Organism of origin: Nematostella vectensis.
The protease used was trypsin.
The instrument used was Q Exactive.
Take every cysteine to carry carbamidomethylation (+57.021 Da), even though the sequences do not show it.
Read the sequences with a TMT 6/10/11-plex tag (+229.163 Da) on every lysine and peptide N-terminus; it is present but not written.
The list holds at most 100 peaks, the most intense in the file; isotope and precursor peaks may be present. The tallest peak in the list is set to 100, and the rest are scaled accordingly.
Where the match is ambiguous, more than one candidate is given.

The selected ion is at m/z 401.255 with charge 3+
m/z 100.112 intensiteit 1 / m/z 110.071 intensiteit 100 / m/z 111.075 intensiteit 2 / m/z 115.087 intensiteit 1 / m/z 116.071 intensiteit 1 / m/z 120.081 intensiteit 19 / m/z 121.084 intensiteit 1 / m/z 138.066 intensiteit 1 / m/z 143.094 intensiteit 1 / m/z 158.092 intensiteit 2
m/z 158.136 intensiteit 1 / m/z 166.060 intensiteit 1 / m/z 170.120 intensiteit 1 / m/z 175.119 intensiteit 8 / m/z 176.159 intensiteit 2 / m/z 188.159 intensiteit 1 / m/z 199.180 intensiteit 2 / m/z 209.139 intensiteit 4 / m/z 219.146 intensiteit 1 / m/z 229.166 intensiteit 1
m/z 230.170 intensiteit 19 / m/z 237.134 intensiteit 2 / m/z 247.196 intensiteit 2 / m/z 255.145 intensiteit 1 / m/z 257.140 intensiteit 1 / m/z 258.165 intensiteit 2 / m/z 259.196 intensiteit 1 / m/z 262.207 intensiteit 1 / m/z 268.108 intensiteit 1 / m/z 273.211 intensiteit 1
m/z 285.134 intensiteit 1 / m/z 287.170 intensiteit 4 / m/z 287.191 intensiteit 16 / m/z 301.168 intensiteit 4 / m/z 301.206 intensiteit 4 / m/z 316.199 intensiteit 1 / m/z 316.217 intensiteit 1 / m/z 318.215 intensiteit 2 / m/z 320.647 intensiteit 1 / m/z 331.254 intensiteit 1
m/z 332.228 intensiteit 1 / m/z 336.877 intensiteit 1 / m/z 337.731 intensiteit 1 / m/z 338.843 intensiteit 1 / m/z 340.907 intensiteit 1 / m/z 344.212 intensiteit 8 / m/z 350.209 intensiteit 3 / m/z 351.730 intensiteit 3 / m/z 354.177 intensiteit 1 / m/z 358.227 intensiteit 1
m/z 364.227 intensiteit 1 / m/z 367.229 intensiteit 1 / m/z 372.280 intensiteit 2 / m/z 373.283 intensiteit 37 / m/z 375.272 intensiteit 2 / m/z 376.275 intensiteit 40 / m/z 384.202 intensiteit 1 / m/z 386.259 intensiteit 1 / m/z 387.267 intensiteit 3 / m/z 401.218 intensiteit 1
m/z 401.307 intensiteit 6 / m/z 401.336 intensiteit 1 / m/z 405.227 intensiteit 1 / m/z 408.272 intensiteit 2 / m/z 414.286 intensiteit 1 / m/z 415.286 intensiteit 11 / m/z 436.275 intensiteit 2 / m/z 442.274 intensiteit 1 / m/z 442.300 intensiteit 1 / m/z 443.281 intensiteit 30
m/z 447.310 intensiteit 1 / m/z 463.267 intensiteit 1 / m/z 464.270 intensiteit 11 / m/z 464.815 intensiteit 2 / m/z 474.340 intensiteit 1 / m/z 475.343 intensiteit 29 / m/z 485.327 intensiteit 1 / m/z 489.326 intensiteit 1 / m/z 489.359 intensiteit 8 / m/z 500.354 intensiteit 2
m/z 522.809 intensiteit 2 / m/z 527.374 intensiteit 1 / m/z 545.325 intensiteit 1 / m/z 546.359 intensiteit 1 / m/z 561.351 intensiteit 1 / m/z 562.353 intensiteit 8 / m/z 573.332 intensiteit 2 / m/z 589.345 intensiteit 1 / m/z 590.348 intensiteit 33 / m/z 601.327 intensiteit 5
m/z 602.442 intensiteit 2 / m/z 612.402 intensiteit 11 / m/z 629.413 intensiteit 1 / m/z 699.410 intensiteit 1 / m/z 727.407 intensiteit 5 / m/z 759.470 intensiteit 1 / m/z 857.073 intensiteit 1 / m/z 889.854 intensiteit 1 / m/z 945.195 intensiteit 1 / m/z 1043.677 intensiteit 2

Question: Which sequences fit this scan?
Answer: GGVFHVK
ID confidence: very high

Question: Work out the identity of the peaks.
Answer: 110.07: immonium H, 111.08: immonium H 13C, 120.08: immonium F, 121.08: immonium F 13C, 209.14: internal-HV-CO, 230.17: intact tag, 237.13: internal-HV, 257.14: internal-FH-CO, 259.20: a1, 285.13: internal-FH, 287.19: b1, 316.22: a2, 344.21: b2, 376.28: y1, 384.20: internal-VFH, 415.29: a3, 443.28: b3, 475.34: y2, 562.35: a4, 590.35: b4, 612.40: y3, 699.41: a5, 727.41: b5, 759.47: y4